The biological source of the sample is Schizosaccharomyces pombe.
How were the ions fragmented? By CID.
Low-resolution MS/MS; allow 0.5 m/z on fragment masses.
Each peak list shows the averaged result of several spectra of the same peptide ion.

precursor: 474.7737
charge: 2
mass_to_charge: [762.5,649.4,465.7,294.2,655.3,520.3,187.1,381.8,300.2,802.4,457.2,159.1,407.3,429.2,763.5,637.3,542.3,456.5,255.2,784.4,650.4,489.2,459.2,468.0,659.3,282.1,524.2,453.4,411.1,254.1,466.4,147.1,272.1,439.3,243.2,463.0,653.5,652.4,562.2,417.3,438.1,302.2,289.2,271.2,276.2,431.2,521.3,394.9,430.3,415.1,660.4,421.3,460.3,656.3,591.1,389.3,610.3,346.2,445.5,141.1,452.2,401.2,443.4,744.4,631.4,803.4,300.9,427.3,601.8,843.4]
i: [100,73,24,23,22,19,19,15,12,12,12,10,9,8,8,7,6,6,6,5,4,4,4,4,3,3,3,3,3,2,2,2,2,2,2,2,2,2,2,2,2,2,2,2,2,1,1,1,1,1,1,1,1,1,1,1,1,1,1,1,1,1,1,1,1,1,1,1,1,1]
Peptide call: DALELLFK (99%)
Mods: none
Chemical formula: C45H73N9O13
Calculated monoisotopic mass: 947.5328 Da
Explained intensity: 81%
Protein match: Probable coatomer subunit zeta (ret3, O74891)
Protein's organism: Schizosaccharomyces pombe
Stretches of unproven order: D1-A2
What each peak is:
| m/z | ion |
|---|---|
| 762.5 | y6 |
| 649.4 | y5 |
| 465.7 | p-18^2 |
| 294.2 | y2 |
| 655.3 | b6 |
| 520.3 | y4 |
| 187.1 | b2 |
| 381.8 | y6^2 |
| 300.2 | b3 |
| 802.4 | b7 |
| 159.1 | a2 |
| 407.3 | y3 |
| 429.2 | b4 |
| 763.5 | y6 isotope |
| 637.3 | b6-18 |
| 542.3 | b5 |
| 784.4 | b7-18 |
| 650.4 | y5 isotope |
| 282.1 | b3-18 |
| 524.2 | b5-18 |
| 147.1 | y1 |
| 272.1 | a3 |
| 521.3 | y4 isotope |
| 430.3 | b4 isotope |
| 656.3 | b6 isotope |
| 803.4 | b7 isotope |